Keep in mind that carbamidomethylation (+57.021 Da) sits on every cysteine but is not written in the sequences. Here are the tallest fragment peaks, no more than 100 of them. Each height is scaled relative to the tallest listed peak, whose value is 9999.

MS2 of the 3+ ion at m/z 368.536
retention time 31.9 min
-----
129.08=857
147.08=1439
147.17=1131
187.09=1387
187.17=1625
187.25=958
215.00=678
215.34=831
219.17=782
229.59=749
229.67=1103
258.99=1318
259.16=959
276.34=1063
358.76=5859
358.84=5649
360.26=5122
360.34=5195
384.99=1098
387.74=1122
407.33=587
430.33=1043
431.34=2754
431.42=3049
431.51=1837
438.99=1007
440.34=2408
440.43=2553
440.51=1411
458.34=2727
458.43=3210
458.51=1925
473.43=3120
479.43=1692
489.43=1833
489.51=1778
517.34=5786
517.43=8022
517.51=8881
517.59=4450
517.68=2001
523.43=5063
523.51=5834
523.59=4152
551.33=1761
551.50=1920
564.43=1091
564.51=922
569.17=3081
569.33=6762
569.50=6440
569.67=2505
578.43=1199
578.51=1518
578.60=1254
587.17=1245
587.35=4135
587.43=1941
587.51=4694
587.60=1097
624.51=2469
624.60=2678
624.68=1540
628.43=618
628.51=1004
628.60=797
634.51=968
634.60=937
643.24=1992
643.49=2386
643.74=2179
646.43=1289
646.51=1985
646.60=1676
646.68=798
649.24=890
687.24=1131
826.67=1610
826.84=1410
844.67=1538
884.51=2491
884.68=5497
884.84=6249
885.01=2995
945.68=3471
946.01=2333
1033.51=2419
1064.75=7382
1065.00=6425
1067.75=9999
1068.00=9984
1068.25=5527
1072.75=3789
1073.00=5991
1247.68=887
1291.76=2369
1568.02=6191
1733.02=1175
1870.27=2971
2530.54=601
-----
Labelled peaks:
y1 +K: 147.08
y4 +EQI: 517.51
y4++: 259.16
y5 +E: 646.51
b4: 458.43
b4++: 229.67
b5 +E: 587.51
b6++ +E: 358.76
b7 +Q: 844.67
y5-H2O: 628.51
b4-H2O: 440.43
b8++ or y8-H2O++: 479.43
Top hit: KDLTEEQIK
How sure: very likely
PTMs: none
Molecular formula: C47H82N12O18
Intensity explained: 13%
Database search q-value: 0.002
Protein match: Small ribosomal subunit protein uS13 (rpsM, Q6MSP7)

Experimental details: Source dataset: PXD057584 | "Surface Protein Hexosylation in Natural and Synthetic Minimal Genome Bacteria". The study's record names Mycoplasmoides genitalium G37 and Mycoplasma mycoides subsp. capri str. GM12. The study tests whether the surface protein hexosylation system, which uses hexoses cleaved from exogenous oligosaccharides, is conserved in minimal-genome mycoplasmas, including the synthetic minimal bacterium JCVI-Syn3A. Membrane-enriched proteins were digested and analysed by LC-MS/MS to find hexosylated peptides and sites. Sample conditions: strain: JCVI-Syn3A; material: membrane-enriched cell fraction; genotype: synthetic minimal genome; medium: SP4 medium with 3 mg/mL maltose; time: stationary phase; extract: trypsin/Lys-C digest, C18 cleanup. Digestion: trypsin. MS instrument: LTQ Orbitrap Velos Pro. Fragment tolerance: 0.5 m/z.